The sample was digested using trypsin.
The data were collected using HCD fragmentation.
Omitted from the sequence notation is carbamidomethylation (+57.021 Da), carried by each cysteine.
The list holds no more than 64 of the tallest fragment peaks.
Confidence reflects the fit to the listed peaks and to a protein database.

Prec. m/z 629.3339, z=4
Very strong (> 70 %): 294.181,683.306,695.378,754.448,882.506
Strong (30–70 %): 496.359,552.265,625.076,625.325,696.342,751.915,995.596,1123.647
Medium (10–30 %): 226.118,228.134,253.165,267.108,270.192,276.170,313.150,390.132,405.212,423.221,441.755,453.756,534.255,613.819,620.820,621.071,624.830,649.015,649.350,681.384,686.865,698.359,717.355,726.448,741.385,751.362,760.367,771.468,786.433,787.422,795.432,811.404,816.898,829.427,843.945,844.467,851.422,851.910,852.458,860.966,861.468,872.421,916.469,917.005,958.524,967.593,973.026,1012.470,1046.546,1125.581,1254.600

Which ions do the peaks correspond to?
294.18 -> y2, 423.22 -> y3, 552.27 -> y4, 683.31 -> y5, 811.40 -> y6, 1012.47 -> y8, 1254.60 -> y10, 696.34 -> y11++, 760.37 -> y12++, 816.90 -> y13++, 270.19 -> b2, 496.36 -> b4, 754.45 -> b6, 882.51 -> b7, 441.76 -> b7++, 995.60 -> b8, 1123.65 -> b9, 695.38 -> b11++, 751.92 -> b12++, 795.43 -> b13++, 852.46 -> b14++, 1046.55 -> b17++, 276.17 -> y2-H2O, 405.21 -> y3-H2O, 534.26 -> y4-H2O, 751.36 -> y12-H2O++, 872.42 -> y14-NH3++, 253.17 -> b2-NH3, 686.87 -> b11-NH3++, 786.43 -> b13-H2O++, 843.95 -> b14-NH3++, 973.03 -> b16-H2O++, 726.45 -> a6, 967.59 -> a8, 624.83 -> p-H2O++++, 625.08 -> p-NH3++++, 267.11 -> internal HE, 390.13 -> internal MEE, 625.33 -> p-NH3++++ isotope

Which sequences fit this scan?
IRLLEEQLQHEISNKMEEFK, probability 0.99

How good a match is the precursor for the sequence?
The calculated m/z is 629.3310, so the error is +4.6 ppm.

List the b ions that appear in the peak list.
b2, b4, b6, b7, b8, b9, b11, b12, b13, b14 and b17.

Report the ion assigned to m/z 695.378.
The identity of the m/z 695.378 peak is b11++: the first 11 residues (IRLLEEQLQHE), charge 2+.